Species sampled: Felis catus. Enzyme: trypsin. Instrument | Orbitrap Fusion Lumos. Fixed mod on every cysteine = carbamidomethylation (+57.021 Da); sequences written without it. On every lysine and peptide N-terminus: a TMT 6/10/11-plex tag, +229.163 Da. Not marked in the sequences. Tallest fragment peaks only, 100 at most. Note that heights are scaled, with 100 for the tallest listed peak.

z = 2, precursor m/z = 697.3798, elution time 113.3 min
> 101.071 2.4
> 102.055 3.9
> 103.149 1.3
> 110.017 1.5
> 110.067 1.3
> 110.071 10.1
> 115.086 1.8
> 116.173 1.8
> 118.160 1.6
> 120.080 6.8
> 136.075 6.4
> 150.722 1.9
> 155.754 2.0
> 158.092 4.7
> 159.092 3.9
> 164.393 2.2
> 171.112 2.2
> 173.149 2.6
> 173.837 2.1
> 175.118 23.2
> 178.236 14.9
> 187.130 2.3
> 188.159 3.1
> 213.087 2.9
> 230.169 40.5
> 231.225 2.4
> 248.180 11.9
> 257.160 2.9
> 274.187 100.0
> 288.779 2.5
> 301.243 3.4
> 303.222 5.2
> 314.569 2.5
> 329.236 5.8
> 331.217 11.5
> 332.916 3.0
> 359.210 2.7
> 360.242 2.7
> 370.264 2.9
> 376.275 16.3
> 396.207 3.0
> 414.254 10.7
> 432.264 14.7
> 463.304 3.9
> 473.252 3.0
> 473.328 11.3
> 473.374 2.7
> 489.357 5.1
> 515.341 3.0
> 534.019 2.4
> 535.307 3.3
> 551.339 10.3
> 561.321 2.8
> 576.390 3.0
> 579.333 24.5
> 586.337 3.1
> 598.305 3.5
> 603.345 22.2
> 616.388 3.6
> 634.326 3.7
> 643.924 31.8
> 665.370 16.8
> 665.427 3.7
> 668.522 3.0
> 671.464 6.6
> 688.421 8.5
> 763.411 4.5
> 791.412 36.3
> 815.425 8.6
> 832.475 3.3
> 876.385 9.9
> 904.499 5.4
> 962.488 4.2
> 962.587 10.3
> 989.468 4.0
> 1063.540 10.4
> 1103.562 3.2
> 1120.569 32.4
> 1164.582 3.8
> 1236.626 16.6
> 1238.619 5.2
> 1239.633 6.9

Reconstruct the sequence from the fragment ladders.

Precursor at m/z 697.3798 and 2+, hence neutral mass 1392.745 Da.

y ions in order from the C-terminus, measured from water plus a proton (19.018):
y1 175.118: +156.100 = R
y2 274.187: +99.069 = V
y? 603.345: +329.158 = unidentified residues
y? 815.425: +212.080 = a gap (could be D + P, in either order)
y? 962.488: +147.063 = F
y? 1063.540: +101.052 = T
What remains between the final y ion and the whole peptide (MH+)? 330.21 = T with the terminal +229.16

b series read N-terminus first; origin at a proton (1.007):
b1 331.217: +330.210 = T with the terminal +229.16
b2 432.264: +101.047 = T
b3 579.333: +147.069 = F
b5 791.412: +212.079 = a gap (could be D + P, in either order)
b6 904.499: +113.087 = L/I
b8 1120.569: +216.070 = a gap (could be D + T, or E + S, in either order)
What remains between the final b ion and the whole peptide (MH+, less water)? 255.17 = a gap (could be R + V, in either order)

Sequence with mass gaps: TTF(212.079 Da)L(216.070 Da)VR. Any L could be I.

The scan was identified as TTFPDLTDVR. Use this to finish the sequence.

212.079 Da is PD, whose residues add up to 212.080.
216.070 Da is TD, whose residues add up to 216.075.
Whole peptide: calculated 1392.745 Da, measured 1392.745.

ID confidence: 99%
Assignments: 120.080 = imm F, 158.092 = y1-17, 175.118 = y1, 213.087 = int(PD), 230.169 = intact tag, 257.160 = y2-17, 274.187 = y2, 303.222 = a1, 331.217 = b1, 414.254 = b2-18, 432.264 = b2, 551.339 = a3, 561.321 = b3-18, 579.333 = b3, 603.345 = y5, 791.412 = b5, 815.425 = y7, 904.499 = b6, 962.488 = y8, 1063.540 = y9, 1120.569 = b8